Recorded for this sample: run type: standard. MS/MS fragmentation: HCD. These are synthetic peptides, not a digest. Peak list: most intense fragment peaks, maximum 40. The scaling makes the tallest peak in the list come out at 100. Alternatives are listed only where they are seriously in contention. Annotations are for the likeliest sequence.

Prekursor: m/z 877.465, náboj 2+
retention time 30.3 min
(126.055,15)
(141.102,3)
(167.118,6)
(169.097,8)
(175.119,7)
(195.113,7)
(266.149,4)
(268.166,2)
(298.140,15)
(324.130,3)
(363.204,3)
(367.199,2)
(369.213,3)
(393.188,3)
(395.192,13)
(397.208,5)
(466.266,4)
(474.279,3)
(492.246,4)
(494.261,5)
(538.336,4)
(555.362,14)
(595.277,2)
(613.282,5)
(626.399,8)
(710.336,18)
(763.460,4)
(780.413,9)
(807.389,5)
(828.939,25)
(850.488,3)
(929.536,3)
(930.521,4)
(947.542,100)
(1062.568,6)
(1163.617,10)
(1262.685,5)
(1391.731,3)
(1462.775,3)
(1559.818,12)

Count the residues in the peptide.
A total of 17 residues.

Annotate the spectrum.
175.12: y1 | 555.36: y5 | 626.40: y6 | 763.46: y7 | 850.49: y8 | 947.54: y9 | 474.28: y9 2+ | 1062.57: y10 | 1163.62: y11 | 1262.69: y12 | 1391.73: y13 | 1462.78: y14 | 1559.82: y15 | 780.41: y15 2+ | 828.94: y16 2+ | 195.11: b2 | 363.20: b4 | 492.25: b5 | 807.39: b8 | 538.34: y5-NH3 | 929.54: y9-H2O | 930.52: y9-NH3 | 167.12: a2 | 141.10: int(PA-CO) | 169.10: int(PA) | 266.15: int(PPA) | 268.17: int(PAV) | 298.14: int(PAE) | 393.19: int(PSHA) | 395.19: int(PPAE) | 397.21: int(PAEV) | 494.26: int(PPAEV) | 613.28: int(PAEVTD)

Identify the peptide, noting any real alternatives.
#1 PPPAEVTDPSHAPAVLR (0.99)

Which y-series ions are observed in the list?
y1, y5, y6, y7, y8, y9, y10, y11, y12, y13, y14, y15 and y16.

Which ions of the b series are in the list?
b2, b4, b5 and b8.